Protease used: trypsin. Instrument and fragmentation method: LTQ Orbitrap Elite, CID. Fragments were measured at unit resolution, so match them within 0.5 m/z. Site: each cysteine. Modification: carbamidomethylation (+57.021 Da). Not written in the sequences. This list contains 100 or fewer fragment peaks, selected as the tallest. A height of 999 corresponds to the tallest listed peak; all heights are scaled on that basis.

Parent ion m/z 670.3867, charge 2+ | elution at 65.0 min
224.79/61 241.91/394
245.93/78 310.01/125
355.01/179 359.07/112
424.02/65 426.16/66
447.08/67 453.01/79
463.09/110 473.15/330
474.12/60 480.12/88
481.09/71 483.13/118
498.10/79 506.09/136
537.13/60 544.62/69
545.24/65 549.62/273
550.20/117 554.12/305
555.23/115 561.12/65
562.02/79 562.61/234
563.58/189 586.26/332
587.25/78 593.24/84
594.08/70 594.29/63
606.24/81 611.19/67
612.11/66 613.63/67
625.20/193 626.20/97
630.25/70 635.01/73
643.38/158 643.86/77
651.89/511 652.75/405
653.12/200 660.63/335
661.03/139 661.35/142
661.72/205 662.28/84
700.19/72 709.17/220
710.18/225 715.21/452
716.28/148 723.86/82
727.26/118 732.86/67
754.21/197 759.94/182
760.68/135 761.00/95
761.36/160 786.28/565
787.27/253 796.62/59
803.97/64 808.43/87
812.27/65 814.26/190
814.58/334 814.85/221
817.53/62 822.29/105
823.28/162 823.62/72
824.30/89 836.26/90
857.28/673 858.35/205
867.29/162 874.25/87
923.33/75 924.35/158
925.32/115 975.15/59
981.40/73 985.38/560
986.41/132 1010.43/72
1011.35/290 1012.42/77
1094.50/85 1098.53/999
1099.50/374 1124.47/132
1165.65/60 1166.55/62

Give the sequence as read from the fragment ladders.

The precursor has m/z 670.3867 and charge 2+, which gives a neutral mass of 1338.759 Da.

We read the y series from the C-terminus, starting from water plus a proton (19.018):
y2 245.93: +226.91 = possibly A + R, or K/Q + V, or L/I + N
y3 359.07: +113.14 = L/I
y4 473.15: +114.08 = N
y5 586.26: +113.11 = L/I
y6 715.21: +128.95 = E
y7 786.28: +71.07 = A
y8 857.28: +71.00 = A
y9 985.38: +128.10 = K/Q
y10 1098.53: +113.15 = L/I
From the final y ion to the whole peptide (MH+): 241.24 = possibly K/Q + L/I

Starting from a proton (1.007), the b series reads from the N-terminus:
b2 241.91: +240.90 = possibly K/Q + L/I
b3 355.01: +113.10 = L/I
b4 483.13: +128.12 = K/Q
b5 554.12: +70.99 = A
b6 625.20: +71.08 = A
b7 754.21: +129.01 = E
b8 867.29: +113.08 = L/I
b9 981.40: +114.11 = N
b10 1094.50: +113.10 = L/I
From the last b ion to the whole peptide (MH+ - H2O): 227.26 = possibly A + R, or K/Q + V, or L/I + N

Reading, N- to C-terminus: [240.90]L(K/Q)AAELNL[226.91] (unresolved stretches are given as masses). L = Leu or Ile.

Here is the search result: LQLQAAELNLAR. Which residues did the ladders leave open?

240.90 = LQ (calculated 241.143)
226.91 = AR (calculated 227.138)
Whole peptide: calculated 1338.762 Da, measured 1338.759.

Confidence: very strong, 99%
Peak labels: 241.91 is b2 | 245.93 is y2 | 355.01 is b3 | 359.07 is y3 | 473.15 is y4 | 474.12 is y4 iso1 | 483.13 is b4 | 537.13 is b5-NH3 | 549.62 is y10++ | 554.12 is b5 | 555.23 is b5 iso1 | 586.26 is y5 | 587.25 is y5 iso1 | 625.20 is b6 | 626.20 is b6 iso1 | 661.35 is precursor-H2O++ | 715.21 is y6 | 716.28 is y6 iso1 | 754.21 is b7 | 786.28 is y7 | 787.27 is y7 iso1 | 857.28 is y8 | 858.35 is y8 iso1 | 867.29 is b8 | 981.40 is b9 | 985.38 is y9 | 986.41 is y9 iso1 | 1094.50 is b10 | 1098.53 is y10 | 1099.50 is y10 iso1